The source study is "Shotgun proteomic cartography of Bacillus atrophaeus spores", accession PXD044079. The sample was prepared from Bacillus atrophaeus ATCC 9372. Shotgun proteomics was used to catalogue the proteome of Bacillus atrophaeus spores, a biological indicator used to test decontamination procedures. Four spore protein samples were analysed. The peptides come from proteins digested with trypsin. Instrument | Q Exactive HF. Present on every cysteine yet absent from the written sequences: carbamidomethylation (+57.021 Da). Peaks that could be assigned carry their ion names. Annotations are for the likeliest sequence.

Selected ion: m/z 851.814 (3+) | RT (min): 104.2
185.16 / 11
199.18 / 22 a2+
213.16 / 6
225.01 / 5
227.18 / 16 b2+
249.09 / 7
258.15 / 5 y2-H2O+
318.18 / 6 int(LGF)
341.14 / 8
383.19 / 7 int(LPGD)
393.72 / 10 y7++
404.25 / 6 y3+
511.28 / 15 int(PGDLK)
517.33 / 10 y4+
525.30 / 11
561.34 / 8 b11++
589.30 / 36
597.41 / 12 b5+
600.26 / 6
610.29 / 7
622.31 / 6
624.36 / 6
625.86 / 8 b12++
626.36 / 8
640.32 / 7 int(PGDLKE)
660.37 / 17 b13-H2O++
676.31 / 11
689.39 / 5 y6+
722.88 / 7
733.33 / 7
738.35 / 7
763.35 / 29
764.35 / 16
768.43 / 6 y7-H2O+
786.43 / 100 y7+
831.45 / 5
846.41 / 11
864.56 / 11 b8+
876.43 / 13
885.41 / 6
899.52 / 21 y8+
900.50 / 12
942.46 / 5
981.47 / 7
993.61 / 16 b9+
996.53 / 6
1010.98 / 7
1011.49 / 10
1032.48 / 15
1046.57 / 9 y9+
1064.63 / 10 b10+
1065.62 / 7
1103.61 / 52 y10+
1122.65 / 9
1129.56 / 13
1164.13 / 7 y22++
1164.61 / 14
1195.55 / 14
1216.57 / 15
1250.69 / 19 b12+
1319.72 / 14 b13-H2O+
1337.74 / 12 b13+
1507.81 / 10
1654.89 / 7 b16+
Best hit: IILTRPAVEAGESLGFLPGDLKEK
Confidence: 0.99
Chemical formula: C116H193N29O35
Intensity explained: 54%
Backbone bonds with an ion: 15 of 23
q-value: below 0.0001
Species: Bacillus atrophaeus